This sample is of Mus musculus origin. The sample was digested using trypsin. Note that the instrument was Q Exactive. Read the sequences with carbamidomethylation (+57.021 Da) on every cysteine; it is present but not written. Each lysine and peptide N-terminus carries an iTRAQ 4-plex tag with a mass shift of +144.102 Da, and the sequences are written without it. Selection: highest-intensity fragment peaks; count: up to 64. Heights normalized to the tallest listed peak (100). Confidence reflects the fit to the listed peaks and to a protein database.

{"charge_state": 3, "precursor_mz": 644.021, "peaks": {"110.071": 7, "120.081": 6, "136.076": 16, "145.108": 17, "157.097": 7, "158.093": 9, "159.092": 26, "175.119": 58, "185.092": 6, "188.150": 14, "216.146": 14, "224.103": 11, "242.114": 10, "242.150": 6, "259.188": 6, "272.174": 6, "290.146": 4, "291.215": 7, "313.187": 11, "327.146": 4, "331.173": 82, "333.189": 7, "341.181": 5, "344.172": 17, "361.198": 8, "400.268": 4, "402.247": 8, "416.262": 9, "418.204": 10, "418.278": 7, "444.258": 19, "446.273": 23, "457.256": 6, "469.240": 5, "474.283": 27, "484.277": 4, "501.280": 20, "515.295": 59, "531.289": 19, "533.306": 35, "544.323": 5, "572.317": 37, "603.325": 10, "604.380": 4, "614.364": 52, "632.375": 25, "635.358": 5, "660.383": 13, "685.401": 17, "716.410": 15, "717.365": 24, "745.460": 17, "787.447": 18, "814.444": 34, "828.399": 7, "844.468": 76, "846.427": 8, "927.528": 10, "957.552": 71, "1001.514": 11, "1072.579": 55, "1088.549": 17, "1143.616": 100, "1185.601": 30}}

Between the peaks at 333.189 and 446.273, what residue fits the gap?
Delta = 113.084; match: leucine or isoleucine (L/I) (residue mass 113.084).

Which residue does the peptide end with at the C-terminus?
Arginine [R].

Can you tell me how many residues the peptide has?
Number of residues: 16.

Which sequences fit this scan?
- STLSVIPSGVQWIQDR: secure

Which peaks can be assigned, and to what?
b4-H2O (515.295) | y1 (175.119) | b5-H2O (614.364) | b4 (533.306) | y10 (1185.601) | immonium W (159.092) | b5 (632.375) | y5 (717.365) | b3 (446.273) | y4 (531.289) | whole tag (145.108) | y9 (1088.549) | b6 (745.460) | y8 (1001.514) | internal PSG-H2O (224.103) | y3 (418.204) | internal PSG (242.114) | y1-NH3 (158.093) | b2 (333.189) | a3 (418.278) | y6-NH3 (828.399) | internal PSGV (341.181) | internal PSGVQ (469.240) | a5 (604.380) | y2 (290.146)

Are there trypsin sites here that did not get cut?
None were missed.